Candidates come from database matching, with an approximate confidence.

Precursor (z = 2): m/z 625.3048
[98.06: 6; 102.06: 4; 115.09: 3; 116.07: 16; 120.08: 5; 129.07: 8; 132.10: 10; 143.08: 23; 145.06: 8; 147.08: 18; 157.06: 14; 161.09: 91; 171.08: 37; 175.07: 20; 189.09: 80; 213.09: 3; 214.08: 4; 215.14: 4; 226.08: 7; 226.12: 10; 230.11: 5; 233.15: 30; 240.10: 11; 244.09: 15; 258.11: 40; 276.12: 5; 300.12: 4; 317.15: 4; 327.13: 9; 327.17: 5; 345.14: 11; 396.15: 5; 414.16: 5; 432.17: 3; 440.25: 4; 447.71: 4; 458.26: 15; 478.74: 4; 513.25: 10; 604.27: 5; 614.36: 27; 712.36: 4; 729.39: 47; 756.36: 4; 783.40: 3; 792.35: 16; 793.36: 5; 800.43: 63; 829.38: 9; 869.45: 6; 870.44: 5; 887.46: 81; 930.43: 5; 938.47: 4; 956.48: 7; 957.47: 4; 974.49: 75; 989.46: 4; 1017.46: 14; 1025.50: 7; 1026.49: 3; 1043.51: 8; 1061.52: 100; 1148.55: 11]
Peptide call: TSSSSADRPQTL
Posterior probability: 99%
Modifications: none
Formula: C49H84N16O22
Precursor mass error: +0.4 ppm
Intensity explained: 82%
Backbone bonds with an ion: 10 of 11
Precursor neutral mass: 1248.595 Da
Termini: one end was not made by the enzyme
Residues the ladder does not order: P9-Q10
Assigned peaks: 132.10 -> y1; 147.08 -> int(SS-CO); 157.06 -> int(SS-H2O); 161.09 -> a2; 171.08 -> b2-H2O; 175.07 -> int(SS); 189.09 -> b2; 215.14 -> y2-H2O; 226.12 -> int(PQ); 230.11 -> int(QT); 233.15 -> y2; 258.11 -> b3-H2O; 276.12 -> b3; 327.17 -> int(PQT); 345.14 -> b4-H2O; 432.17 -> b5-H2O; 440.25 -> y4-H2O; 458.26 -> y4; 478.74 -> y9-H2O++; 614.36 -> y5; 712.36 -> y6-NH3; 729.39 -> y6; 783.40 -> y7-NH3; 792.35 -> b8; 800.43 -> y7; 869.45 -> y8-H2O; 870.44 -> y8-NH3; 887.46 -> y8; 956.48 -> y9-H2O; 957.47 -> y9-NH3; 974.49 -> y9; 989.46 -> a10; 1017.46 -> b10; 1043.51 -> y10-H2O; 1061.52 -> y10; 1148.55 -> y11

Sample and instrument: The sample is from Arabidopsis thaliana. The study asks which proteins are near the Arabidopsis FRIENDLY (FMT) protein during translation, using TurboID proximity labelling. Seedlings expressing Turbo-FMT or the Turbo-YFP control were labelled with biotin, with or without prior cycloheximide to block translation. Biotinylated proteins were purified and identified by LC-MS/MS. Sample details: material: seedlings; time: 8 days growth, 6 h biotin labelling; medium: liquid medium; extract: streptavidin-purified biotinylated proteins, on-bead trypsin digest. Digestion protease: trypsin. Recorded on Q Exactive Plus.